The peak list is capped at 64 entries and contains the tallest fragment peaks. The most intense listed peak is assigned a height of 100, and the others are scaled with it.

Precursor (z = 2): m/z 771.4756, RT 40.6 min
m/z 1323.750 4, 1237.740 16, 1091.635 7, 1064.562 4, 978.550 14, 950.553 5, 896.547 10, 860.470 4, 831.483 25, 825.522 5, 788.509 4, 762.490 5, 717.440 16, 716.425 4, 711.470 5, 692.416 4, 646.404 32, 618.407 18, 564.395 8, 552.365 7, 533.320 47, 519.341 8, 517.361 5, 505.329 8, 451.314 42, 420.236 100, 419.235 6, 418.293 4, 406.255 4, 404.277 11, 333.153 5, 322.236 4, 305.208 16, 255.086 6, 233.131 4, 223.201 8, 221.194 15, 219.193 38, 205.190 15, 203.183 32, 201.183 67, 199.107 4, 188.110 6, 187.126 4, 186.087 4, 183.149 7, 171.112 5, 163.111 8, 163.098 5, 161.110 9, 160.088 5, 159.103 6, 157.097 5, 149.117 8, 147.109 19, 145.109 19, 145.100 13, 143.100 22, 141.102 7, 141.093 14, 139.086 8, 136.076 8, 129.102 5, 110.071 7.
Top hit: [+304.2054]-DLIANFLK[+304.2054]
Confidence in the match: very strong
Lower-ranked matches: none
Mods: an iTRAQ 8-plex tag on the N-terminus and an iTRAQ 8-plex tag on K8
Chemical formula: C58[13C]14H120N16[15N]2O18
Intensity explained: 43%
Backbone bonds with an ion: 7 of 7
Observed mass: 1540.937 Da
Ions assigned:
- b1, 420.236
- b2, 533.320
- y1, 451.314
- b3, 646.404
- b5, 831.483
- a3, 618.407
- tag ion, 305.208
- b4, 717.440
- b6, 978.550
- y5, 896.547
- a2, 505.329
- y2, 564.395
- b7, 1091.635
- y3, 711.470
- internal-ANF, 333.153
- a6, 950.553

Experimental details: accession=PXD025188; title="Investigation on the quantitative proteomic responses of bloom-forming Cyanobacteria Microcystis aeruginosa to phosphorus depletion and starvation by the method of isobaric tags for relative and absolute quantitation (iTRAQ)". In terms of species, the sample is from Microcystis aeruginosa. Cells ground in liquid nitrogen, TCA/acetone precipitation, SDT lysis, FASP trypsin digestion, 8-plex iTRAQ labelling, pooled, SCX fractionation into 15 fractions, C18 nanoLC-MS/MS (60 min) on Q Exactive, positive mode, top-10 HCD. Conditions of this sample: strain: FACHB-905; material: cells; medium: BG-11 with varied phosphorus; time: 7 days; mixed conditions: phosphorus 5.4 mg/L (2 replicates), 0.054 mg/L (3 replicates), 0 mg/L (3 replicates); fraction: SCX fraction 7. Enzyme used for proteolysis: trypsin. Mass spectrometer: Q Exactive HF. Fragmentation method: HCD.